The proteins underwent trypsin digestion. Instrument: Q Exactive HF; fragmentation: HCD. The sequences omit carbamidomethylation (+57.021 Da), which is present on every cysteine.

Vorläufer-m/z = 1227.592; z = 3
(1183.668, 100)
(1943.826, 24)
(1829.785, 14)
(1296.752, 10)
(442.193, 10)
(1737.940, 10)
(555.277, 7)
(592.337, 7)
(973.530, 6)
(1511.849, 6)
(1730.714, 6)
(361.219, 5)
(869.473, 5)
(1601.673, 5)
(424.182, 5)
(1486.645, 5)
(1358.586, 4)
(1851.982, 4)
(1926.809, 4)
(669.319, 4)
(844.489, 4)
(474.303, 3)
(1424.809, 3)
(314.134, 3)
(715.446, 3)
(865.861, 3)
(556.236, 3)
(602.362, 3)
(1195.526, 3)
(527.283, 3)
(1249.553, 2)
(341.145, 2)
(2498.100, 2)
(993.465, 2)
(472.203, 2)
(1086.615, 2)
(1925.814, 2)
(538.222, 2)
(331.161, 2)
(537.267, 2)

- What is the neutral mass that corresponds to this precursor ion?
  Using (m/z − 1.00728) × 3, the mass is 3679.754 Da.

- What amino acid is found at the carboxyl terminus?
  Arginine, symbol R.

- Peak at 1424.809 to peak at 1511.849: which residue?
  The observed gap, 87.040, agrees with the residue mass of serine (S), 87.032.

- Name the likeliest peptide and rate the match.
  DLNELEAAHSDYQDEVNPESQIPIEELQLSVR, 0.99

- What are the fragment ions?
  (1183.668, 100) y10+
(1943.826, 24) b17+
(1829.785, 14) b16+
(1296.752, 10) y11+
(442.193, 10) int(PESQ)
(1737.940, 10) y15+
(555.277, 7) int(PESQI)
(592.337, 7) y10++
(973.530, 6) y8+
(1511.849, 6) y13+
(1730.714, 6) b15+
(361.219, 5) y3+
(869.473, 5) y15++
(1601.673, 5) b14+
(424.182, 5) ?
(1486.645, 5) b13+
(1358.586, 4) b12+
(1851.982, 4) y16+
(1926.809, 4) b17-NH3+
(669.319, 4) ?
(844.489, 4) y7+
(474.303, 3) y4+
(1424.809, 3) y12+
(314.134, 3) int(PES)
(715.446, 3) y6+
(865.861, 3) b15++
(556.236, 3) ?
(602.362, 3) y5+
(1195.526, 3) b11+
(527.283, 3) ?
(1249.553, 2) b22++
(341.145, 2) int(NPE)
(2498.100, 2) b22+
(993.465, 2) b9+
(472.203, 2) b4+
(1086.615, 2) y9+
(1925.814, 2) b17-H2O+
(538.222, 2) ?
(331.161, 2) ?
(537.267, 2) ?

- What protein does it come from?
  DNA-directed RNA polymerase subunit alpha (rpoA, P73297), residues 226 to 257.